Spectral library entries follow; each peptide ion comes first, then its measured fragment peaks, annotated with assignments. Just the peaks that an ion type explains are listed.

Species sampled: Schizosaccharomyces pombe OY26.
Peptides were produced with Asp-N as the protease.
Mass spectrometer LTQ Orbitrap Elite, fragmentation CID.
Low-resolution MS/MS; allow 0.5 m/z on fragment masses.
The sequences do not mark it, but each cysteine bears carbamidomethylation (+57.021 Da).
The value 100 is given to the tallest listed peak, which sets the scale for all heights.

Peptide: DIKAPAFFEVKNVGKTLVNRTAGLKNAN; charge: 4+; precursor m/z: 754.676
BEGIN PEAKS
- 666.9 (9) [y19³⁺]
- 864.0 (100) [y24³⁺]
- 876.9 (13) [y17-H2O²⁺ or y17-NH3²⁺]
- 886.0 (27) [y17²⁺]
- 887.6 (65) [y25³⁺]
- 930.4 (21) [b17²⁺]
- 1137.4 (7) [y21²⁺]
END PEAKS
Confidence: 99%

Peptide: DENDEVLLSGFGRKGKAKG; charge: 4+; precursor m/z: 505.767
BEGIN PEAKS
- 245.0 (7) [b2]
- 402.8 (10) [y12³⁺]
- 440.5 (20) [y13³⁺]
- 460.3 (3) [y5]
- 473.5 (11) [y14³⁺]
- 546.8 (30) [y11²⁺]
- 554.7 (12) [y16³⁺]
- 592.9 (100) [y17³⁺]
- 603.1 (6) [b5]
- 603.7 (28) [y12²⁺]
- 660.3 (14) [y13²⁺]
- 702.2 (3) [b6]
- 815.2 (5) [b7]
END PEAKS
Confidence: 99%

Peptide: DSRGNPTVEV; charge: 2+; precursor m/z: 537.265
BEGIN PEAKS
- 229.0 (46) [y2-H2O]
- 247.0 (16) [y2]
- 346.1 (3) [y3]
- 414.2 (14) [b8²⁺]
- 478.8 (100) [b9²⁺]
- 544.3 (7) [y5]
- 710.3 (5) [b7-H2O]
- 728.2 (14) [b7]
- 729.3 (3) [b7 isotope]
- 809.3 (2) [b8-H2O]
- 827.3 (88) [b8]
- 828.3 (28) [b8 isotope]
- 956.3 (9) [b9]
- 957.3 (4) [b9 isotope]
END PEAKS
Confidence: 99%

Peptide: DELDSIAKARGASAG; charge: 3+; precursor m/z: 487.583
BEGIN PEAKS
- 217.0 (6) [a2]
- 245.0 (13) [b2]
- 495.1 (3) [y11²⁺]
- 552.5 (27) [y12²⁺]
- 609.1 (100) [y13²⁺]
- 658.0 (3) [b13²⁺]
- 693.6 (6) [b14²⁺]
END PEAKS
Confidence: 99%